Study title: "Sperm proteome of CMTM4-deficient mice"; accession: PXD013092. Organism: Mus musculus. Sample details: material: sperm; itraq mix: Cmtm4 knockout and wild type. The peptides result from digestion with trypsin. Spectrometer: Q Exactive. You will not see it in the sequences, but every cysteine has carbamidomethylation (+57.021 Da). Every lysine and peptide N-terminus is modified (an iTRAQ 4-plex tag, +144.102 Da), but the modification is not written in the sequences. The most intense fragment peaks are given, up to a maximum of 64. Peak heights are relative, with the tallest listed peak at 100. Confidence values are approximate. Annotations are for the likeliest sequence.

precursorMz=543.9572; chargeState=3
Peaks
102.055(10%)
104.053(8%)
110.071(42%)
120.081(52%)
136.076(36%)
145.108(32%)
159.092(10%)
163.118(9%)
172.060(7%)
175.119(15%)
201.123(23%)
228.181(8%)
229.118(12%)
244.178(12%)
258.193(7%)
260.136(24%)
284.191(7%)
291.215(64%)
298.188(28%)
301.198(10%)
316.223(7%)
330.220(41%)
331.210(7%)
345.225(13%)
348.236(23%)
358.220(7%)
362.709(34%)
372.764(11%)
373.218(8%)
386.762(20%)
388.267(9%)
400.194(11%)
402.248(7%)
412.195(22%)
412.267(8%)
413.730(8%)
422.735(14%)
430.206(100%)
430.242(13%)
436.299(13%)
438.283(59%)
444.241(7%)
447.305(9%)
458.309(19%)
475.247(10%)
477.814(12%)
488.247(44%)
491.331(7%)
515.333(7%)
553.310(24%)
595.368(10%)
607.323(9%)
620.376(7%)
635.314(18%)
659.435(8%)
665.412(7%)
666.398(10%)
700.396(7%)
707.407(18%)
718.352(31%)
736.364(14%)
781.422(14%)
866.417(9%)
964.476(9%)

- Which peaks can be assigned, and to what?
  - 291.215: y1
- 438.283: y2
- 120.081: immonium F
- 488.247: b3
- 145.108: tag ion
- 718.352: b5-H2O
- 553.310: y3
- 260.136: b1
- 635.314: b4
- 781.422: y5
- 736.364: b5
- 345.225: a2
- 666.398: y4
- 964.476: b7
- 607.323: a4
- 373.218: b2

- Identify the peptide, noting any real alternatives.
  * DLDFTIDLDFK (confidence 99%)